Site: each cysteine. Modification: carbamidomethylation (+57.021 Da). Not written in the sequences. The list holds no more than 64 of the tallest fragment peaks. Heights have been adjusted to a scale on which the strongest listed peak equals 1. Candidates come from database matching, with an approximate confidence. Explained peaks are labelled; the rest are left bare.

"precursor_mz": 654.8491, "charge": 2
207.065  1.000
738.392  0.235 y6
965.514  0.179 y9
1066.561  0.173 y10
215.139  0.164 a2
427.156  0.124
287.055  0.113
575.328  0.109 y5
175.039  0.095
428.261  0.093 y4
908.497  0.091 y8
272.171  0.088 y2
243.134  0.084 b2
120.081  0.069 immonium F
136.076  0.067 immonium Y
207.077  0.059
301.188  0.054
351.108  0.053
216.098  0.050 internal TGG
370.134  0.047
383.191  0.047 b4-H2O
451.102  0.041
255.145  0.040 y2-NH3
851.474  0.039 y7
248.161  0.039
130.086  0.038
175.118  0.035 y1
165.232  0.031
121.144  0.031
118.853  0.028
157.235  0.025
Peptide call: ELTGGIYFGVPR
Estimated probability: 99%
Lower-ranked matches: -
Modifications: none | Matched intensity: 47% | Backbone bonds with an ion: 9 of 11 | Neutral mass: 1307.684 Da | Order not fixed by the main ion series: E1-L2, G9-V10

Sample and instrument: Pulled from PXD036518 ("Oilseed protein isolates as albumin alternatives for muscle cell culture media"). Conditions of this sample: organism: Brassica napus; material: rapeseed protein isolate; extract: alkaline extraction, acid precipitation, soluble at pH 7.2, ultrafiltration 3 kDa. For digestion, trypsin was used. Acquisition: HCD on Orbitrap Exploris 480.